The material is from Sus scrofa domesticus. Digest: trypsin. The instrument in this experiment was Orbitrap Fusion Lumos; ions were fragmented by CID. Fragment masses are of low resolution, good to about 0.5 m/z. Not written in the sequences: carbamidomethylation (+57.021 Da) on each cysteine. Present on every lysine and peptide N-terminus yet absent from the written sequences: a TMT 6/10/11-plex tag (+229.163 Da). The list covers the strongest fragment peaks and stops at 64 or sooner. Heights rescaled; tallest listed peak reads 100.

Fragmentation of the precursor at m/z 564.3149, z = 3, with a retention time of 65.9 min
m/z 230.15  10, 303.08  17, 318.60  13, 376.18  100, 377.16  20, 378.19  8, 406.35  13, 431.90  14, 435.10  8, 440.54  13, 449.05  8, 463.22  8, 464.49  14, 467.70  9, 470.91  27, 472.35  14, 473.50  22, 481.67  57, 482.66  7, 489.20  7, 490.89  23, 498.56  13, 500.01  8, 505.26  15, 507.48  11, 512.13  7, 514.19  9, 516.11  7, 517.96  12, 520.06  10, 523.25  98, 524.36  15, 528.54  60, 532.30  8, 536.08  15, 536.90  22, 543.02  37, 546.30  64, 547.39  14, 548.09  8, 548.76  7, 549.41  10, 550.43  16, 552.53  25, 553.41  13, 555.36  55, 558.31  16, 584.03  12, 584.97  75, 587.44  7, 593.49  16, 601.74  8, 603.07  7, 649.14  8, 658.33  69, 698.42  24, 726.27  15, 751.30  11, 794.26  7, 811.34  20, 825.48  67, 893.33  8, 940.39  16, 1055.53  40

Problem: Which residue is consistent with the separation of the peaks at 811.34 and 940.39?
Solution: Measured gap 129.05 versus residue mass 129.04: a match to glutamate (E).

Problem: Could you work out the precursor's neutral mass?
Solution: 1689.923 Da, which is the difference m/z − 1.00728 multiplied by 3.

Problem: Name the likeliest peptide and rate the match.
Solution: ELPELEDLM(+15.99)K (99%)

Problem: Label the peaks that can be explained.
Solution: {"y_1": 376.18, "y_2": 523.25, "y_3^2+": 318.60, "y_4": 751.30, "y_5^2+": 440.54, "b_2": 472.35, "b_4": 698.42, "b_5": 811.34, "b_5^2+": 406.35, "b_6": 940.39, "b_6^2+": 470.91, "b_7": 1055.53, "b_7^2+": 528.54, "b_8^2+": 584.97, "b_9^2+": 658.33, "y_2-18": 505.26, "parent-18^3+": 558.31, "y_1 isotope": 377.16, "y_2 isotope": 524.36}

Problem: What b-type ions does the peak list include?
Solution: b2, b4, b5, b6, b7, b8 and b9.

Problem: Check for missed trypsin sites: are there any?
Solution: Missed sites: 0.